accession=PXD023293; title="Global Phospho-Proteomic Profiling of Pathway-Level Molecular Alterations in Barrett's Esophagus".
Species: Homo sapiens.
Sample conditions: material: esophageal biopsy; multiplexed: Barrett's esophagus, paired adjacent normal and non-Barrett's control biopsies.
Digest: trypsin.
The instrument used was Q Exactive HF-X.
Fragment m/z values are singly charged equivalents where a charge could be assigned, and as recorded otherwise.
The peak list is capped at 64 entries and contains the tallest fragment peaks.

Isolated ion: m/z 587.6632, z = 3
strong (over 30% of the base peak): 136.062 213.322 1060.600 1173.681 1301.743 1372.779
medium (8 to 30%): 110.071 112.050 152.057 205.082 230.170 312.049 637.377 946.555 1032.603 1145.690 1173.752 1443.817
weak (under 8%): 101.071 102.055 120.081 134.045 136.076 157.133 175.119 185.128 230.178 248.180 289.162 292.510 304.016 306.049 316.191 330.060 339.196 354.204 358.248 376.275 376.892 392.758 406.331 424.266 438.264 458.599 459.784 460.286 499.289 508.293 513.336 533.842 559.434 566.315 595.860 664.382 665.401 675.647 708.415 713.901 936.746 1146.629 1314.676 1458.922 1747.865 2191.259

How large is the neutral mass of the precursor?
By the relation M = (m/z − 1.00728) × 3, M is 1759.968 Da.

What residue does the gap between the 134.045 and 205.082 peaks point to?
The observed gap, 71.037, agrees with the residue mass of alanine (A), 71.037.

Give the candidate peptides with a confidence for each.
{"[TMT6plex]-K[TMT6plex]QC[Carbamidomethyl]ANLQAAIAD": "high"}

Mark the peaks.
{"imm Q": 101.071, "y1": 134.045, "int. AI-CO": 157.133, "int. AI": 185.128, "y2": 205.082, "intact tag": 230.170, "b2++": 358.248, "b3++": 438.264, "a1": 559.434, "b9-NH3++": 713.901, "b4": 946.555, "a5": 1032.603, "b5": 1060.600, "a6": 1145.690, "b6": 1173.681, "b7": 1301.743, "b8": 1372.779, "b9": 1443.817}

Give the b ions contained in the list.
b2, b3, b4, b5, b6, b7, b8 and b9.

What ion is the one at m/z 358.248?
At m/z 358.248: b2++, corresponding to the first 2 residues (KQ), charge 2+.

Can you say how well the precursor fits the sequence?
Taking 587.6625 as the calculated m/z, the error equals +1.2 ppm.

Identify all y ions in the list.
y1 and y2.